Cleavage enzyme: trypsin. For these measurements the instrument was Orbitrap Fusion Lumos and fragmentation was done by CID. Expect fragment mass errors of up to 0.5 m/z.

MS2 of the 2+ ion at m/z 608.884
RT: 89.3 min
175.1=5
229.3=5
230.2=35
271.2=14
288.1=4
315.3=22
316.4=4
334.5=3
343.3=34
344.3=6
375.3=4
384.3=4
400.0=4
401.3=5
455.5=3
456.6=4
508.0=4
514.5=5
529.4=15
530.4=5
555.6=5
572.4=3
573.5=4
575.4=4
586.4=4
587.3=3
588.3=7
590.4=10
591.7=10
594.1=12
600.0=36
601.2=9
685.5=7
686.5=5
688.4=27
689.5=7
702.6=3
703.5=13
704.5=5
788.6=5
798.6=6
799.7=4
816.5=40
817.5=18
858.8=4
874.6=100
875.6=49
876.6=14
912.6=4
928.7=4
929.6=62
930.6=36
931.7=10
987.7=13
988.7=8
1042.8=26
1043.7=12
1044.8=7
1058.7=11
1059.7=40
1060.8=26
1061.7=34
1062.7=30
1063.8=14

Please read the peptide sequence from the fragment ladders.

The precursor is at m/z 608.884, its charge is 2+, and its neutral mass is 1215.753 Da.

y series | from C-terminus | start H2O + H+ (19.018):
y1 175.1: +156.1 = R
y2 288.1: +113.0 = L/I
y3 401.3: +113.2 = L/I
y4 514.5: +113.2 = L/I
y6 688.4: +173.9 = a gap consistent with S + S
y7 874.6: +186.2 = W
Delta mass, final y ion to intact peptide (MH+): 342.2 = L/I with the terminal +229.16

The b ladder begins at 1.007 (a proton) and is read from the N-terminus:
b1 343.3: +342.3 = L/I with the terminal +229.16
b2 529.4: +186.1 = W
b4 703.5: +174.1 = a gap consistent with S + S
b5 816.5: +113.0 = L/I
b6 929.6: +113.1 = L/I
b7 1042.8: +113.2 = L/I
MH+ - H2O - last b ion: 156.0 = R

Partial sequence: (+229.16)-LW[gap 174.1]LLLR. Any L could be I.

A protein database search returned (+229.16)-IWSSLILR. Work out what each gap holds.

The gap of 174.1 is SS, calculated 174.064.
The whole peptide comes to 1215.754 Da, against 1215.753 measured.

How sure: high
Fragment ions: 175.1: y1, 288.1: y2, 401.3: y3, 514.5: y4, 688.4: y6, 874.6: y7, 343.3: b1, 529.4: b2, 703.5: b4, 816.5: b5, 929.6: b6, 1042.8: b7, 271.2: y2-NH3, 384.3: y3-NH3, 685.5: b4-H2O, 798.6: b5-H2O, 315.3: a1, 788.6: a5, 600.0: parent-H2O²⁺, 530.4: b2+i, 689.5: y6+i, 704.5: b4+i, 799.7: b5-H2O+i, 817.5: b5+i, 875.6: y7+i, 930.6: b6+i, 1043.7: b7+i